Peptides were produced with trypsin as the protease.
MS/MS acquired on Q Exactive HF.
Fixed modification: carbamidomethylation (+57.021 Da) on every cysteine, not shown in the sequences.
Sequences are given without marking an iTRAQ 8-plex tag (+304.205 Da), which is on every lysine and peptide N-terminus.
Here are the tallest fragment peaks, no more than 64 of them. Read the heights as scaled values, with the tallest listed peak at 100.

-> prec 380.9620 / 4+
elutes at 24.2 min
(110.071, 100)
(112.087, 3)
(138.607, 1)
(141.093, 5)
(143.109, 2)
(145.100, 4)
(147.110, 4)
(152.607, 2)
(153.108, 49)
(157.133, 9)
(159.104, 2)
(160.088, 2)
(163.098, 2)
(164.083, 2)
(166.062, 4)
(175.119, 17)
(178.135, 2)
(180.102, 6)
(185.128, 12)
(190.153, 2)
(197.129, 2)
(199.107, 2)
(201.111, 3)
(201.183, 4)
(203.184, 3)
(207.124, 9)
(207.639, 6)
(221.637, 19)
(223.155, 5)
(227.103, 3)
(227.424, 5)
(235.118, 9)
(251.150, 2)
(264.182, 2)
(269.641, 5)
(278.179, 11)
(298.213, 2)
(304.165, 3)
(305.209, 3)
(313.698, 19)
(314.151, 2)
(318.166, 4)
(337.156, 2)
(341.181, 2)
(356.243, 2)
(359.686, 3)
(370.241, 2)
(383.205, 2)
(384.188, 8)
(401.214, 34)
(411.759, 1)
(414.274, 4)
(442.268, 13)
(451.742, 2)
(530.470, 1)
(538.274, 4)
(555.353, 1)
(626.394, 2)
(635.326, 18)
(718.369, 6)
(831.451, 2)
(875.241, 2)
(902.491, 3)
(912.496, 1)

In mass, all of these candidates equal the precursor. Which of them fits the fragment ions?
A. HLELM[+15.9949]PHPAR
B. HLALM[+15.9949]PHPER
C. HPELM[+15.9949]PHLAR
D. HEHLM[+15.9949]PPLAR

B.

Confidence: very strong, 99%
Fragment annotation: 175.119 y1, 304.165 y2, 401.214 y3, 201.111 y3(2+), 538.274 y4, 269.641 y4(2+), 635.326 y5, 318.166 y5(2+), 442.268 b1, 221.637 b1(2+), 555.353 b2, 278.179 b2(2+), 626.394 b3, 313.698 b3(2+), 370.241 b4(2+), 383.205 y3-H2O, 384.188 y3-NH3, 831.451 y7-CH4SO, 414.274 a1, 157.133 int. LA-CO, 185.128 int. LA, 199.107 int. PE-CO, 207.124 int. PH-CO, 227.103 int. PE, 235.118 int. PH, 298.213 int. LAL, 110.071 imm(H), 112.087 imm(R-NH3)